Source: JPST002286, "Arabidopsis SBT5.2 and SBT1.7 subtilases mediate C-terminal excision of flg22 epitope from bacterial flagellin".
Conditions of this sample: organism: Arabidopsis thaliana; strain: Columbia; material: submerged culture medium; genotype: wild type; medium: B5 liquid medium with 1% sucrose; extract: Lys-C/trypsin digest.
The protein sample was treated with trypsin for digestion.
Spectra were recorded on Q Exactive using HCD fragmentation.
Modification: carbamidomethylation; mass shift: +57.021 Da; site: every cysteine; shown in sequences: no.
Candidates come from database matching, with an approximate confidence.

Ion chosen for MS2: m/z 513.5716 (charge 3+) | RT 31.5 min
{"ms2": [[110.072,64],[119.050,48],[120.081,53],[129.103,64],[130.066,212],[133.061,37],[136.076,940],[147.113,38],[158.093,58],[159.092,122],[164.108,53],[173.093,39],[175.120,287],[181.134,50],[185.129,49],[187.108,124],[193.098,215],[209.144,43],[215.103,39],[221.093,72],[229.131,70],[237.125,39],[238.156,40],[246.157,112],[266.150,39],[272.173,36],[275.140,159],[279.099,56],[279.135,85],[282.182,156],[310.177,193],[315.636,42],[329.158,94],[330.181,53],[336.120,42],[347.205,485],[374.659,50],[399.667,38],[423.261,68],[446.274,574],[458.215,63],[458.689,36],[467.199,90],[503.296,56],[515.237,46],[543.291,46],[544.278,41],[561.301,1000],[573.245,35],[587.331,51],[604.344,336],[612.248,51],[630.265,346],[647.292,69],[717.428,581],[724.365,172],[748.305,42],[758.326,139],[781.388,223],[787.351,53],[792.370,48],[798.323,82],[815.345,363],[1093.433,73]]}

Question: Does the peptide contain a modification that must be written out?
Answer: The answer is no.

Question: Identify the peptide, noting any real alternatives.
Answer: GDRWDQGYDVTAR
Confidence: very high

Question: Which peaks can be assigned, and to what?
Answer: imm. Y = 136.076, y1-NH3 = 158.093, imm. W = 159.092, TA internal = 173.093, y1 = 175.120, DV-CO internal = 187.108, GY-CO internal = 193.098, DV internal = 215.103, GY internal = 221.093, y2-NH3 = 229.131, y2 = 246.157, YD internal = 279.099, b5++ = 315.636, b3 = 329.158, y3-NH3 = 330.181, GYD internal = 336.120, y3 = 347.205, b7-NH3++ = 399.667, y4 = 446.274, DRW internal = 458.215, b4 = 515.237, y5-H2O = 543.291, y5-NH3 = 544.278, y5 = 561.301, DRWD internal = 573.245, b5 = 630.265, y6 = 724.365, b6 = 758.326, y7 = 781.388, a7 = 787.351, b7-NH3 = 798.323, b7 = 815.345, b9 = 1093.433